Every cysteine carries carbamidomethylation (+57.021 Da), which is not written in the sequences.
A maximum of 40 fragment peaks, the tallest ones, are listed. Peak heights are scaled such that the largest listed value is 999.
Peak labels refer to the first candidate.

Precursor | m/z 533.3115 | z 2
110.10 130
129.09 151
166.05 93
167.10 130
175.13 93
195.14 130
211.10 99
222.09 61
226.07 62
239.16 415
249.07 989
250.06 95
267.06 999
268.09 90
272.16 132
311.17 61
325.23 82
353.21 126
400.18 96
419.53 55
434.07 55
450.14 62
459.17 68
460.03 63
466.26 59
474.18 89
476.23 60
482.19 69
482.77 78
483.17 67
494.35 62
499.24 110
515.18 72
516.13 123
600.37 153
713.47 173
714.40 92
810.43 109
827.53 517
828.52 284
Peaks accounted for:
y1 +R: 175.13
y2 +P: 272.16
y3 +K: 400.18
y4 +V: 499.24
y5 +T: 600.37
y6 +L: 713.47
y7 +N: 827.53
y8++ +H: 482.77
b2 +TH: 239.16
b3 +N: 353.21
b4 +L: 466.26
y7-NH3: 810.43
b2-NH3: 222.09
a2: 211.10
a3: 325.23
immonium H: 110.10
y6 iso1: 714.40
y7 iso1: 828.52
Call: THNLTVKPR
Confidence: near certain, 99%
Error: -0.6 ppm; Bonds covered: 8 of 8; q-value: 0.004; Protein match: NAD(P)-binding domain-containing protein (CHLRE_06g269050v5, A0A2K3DN68); Species: Chlamydomonas reinhardtii

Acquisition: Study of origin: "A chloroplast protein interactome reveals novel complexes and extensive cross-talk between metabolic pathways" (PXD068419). Sample: Chlamydomonas reinhardtii. Recorded for this sample: material: cells; genotype: expressing Venus-3xFLAG-tagged chloroplast protein; treatment: anti-FLAG affinity purification; medium: TP medium, air bubbling, 150 umol photons m-2 s-1 light; extract: FLAG pull-down eluate, in-gel tryptic digest. Protein cleavage by trypsin. MS instrument: Orbitrap Fusion Lumos. Low-resolution MS/MS; allow 0.5 m/z on fragment masses.